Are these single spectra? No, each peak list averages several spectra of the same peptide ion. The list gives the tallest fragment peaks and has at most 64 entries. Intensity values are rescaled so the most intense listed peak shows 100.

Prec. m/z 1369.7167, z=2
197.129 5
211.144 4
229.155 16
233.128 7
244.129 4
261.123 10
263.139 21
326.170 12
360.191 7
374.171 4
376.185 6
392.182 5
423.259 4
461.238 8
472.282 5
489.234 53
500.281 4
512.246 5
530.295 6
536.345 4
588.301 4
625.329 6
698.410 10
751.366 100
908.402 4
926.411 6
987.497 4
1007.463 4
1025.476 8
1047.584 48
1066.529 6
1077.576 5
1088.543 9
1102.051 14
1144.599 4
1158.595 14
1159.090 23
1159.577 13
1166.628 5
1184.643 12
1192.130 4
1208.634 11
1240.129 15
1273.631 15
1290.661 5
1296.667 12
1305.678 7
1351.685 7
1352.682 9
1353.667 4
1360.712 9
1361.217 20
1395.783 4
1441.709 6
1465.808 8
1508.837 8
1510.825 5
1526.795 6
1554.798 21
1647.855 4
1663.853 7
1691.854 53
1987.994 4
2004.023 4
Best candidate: LNEVEFRAEANPALHPGQSAAIYLK, probability 99%
PTMs: none; Explained intensity: 47%; Backbone bonds with an ion: 13 of 24
Assignments: 376.185 [VEF internal]; 423.259 [y3]; 512.246 [PGQSAA internal]; 536.345 [y4]; 987.497 [b18^2]; 1047.584 [y10]; 1066.529 [b20^2]; 1077.576 [y20^2]; 1088.543 [b9]; 1102.051 [b21^2]; 1158.595 [b22^2]; 1159.090 [b22^2+i]; 1159.577 [b10]; 1166.628 [y11-18]; 1184.643 [y11]; 1240.129 [b23^2]; 1273.631 [b11]; 1296.667 [b24^2]; 1360.712 [prec-18^2]; 1361.217 [prec-17^2]; 1441.709 [b13]; 1465.808 [y14]; 1526.795 [a14]; 1554.798 [b14]; 1663.853 [a15]; 1691.854 [b15]

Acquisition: The material is from Escherichia coli. For these spectra the fragmentation method was HCD.